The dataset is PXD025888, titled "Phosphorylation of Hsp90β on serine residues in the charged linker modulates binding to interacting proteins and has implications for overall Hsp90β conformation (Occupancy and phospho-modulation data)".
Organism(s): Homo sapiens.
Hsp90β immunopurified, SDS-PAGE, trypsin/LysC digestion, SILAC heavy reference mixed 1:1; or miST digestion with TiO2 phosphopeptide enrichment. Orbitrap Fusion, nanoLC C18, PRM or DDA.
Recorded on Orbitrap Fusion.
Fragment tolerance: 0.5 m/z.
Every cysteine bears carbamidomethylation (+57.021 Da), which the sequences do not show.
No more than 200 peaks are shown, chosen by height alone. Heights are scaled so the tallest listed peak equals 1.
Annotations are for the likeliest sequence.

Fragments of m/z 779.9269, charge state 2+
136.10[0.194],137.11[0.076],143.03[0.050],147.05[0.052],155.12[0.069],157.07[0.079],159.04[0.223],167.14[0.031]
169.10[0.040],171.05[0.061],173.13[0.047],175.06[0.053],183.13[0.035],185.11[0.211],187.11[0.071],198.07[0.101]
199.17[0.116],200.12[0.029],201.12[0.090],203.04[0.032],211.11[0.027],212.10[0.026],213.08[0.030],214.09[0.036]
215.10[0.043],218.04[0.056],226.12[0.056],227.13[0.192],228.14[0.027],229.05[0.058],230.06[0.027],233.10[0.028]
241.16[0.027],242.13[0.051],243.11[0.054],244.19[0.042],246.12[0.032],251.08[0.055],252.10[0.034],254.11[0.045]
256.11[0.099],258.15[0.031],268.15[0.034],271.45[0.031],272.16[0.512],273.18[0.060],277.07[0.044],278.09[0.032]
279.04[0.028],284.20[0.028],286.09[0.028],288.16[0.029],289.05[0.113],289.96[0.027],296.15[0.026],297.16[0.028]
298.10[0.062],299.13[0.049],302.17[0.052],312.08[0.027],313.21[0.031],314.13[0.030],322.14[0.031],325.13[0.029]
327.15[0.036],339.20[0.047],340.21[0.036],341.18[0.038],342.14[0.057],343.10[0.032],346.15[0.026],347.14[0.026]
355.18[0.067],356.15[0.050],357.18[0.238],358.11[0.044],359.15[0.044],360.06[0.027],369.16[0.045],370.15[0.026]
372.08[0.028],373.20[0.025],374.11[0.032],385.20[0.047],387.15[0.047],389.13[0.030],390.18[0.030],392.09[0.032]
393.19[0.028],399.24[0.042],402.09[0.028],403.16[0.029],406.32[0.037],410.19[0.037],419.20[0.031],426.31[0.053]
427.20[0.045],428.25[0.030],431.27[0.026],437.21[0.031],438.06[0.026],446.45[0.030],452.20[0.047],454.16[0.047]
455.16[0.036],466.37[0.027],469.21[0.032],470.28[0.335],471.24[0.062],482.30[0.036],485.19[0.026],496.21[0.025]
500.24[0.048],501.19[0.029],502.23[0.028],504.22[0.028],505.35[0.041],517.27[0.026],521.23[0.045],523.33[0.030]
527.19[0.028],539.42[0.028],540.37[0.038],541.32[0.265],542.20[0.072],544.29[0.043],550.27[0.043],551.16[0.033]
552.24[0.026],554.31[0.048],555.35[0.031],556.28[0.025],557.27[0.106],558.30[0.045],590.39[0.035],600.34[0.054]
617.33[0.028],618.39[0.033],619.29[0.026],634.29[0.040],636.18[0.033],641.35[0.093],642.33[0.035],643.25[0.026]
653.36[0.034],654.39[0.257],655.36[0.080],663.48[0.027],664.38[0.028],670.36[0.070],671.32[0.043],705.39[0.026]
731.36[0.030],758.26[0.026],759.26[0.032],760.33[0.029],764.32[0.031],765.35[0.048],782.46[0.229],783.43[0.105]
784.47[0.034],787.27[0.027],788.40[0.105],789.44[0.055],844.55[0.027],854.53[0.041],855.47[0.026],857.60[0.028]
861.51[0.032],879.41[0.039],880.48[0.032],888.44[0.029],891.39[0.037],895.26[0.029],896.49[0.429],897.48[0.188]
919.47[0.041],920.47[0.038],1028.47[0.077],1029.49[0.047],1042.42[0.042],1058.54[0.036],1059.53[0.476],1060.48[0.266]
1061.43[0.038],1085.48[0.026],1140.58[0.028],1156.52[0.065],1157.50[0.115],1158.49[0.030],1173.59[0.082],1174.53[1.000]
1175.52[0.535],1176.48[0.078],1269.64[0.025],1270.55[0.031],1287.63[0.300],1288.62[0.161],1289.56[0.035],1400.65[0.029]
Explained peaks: 185.11 -> y1 +R[Label:13C(6)15N(4)], 256.11 -> y2 +A, 357.18 -> y3 +T, 470.28 -> y4 +L, 541.32 -> y5 +A, 654.39 -> y6 +L, 782.46 -> y7 +Q, 896.49 -> y8 +N, 1059.53 -> y9 +Y, 1174.53 -> y10 +D, 1287.63 -> y11 +I, 159.04 -> b2 +TG, 272.16 -> b3 +L, 385.20 -> b4 +I, 500.24 -> b5 +D, 167.14 -> y1-H2O, 339.20 -> y3-H2O, 523.33 -> y5-H2O, 1157.50 -> y10-NH3, 1269.64 -> y11-H2O, 254.11 -> b3-H2O, 482.30 -> b5-H2O, 136.10 -> Imm-Y, 358.11 -> y3 iso1, 471.24 -> y4 iso1, 542.20 -> y5 iso1, 655.36 -> y6 iso1, 783.43 -> y7 iso1, 897.48 -> y8 iso1, 1060.48 -> y9 iso1, 1158.49 -> y10-NH3 iso1, 1175.52 -> y10 iso1, 1288.62 -> y11 iso1
Likeliest peptide: TGLIDYNQLALTAR[Label:13C(6)15N(4)] (very high)
Molecular formula: C62[13C]6H113N15[15N]4O22 | Theoretical neutral mass: 1557.8390 Da | Backbone bonds with an ion: 12 of 13 | From protein: Serine hydroxymethyltransferase, mitochondrial (SHMT2, P34897) | Residues: 201-214 | Organism: Homo sapiens | Observed mass: 1557.839 Da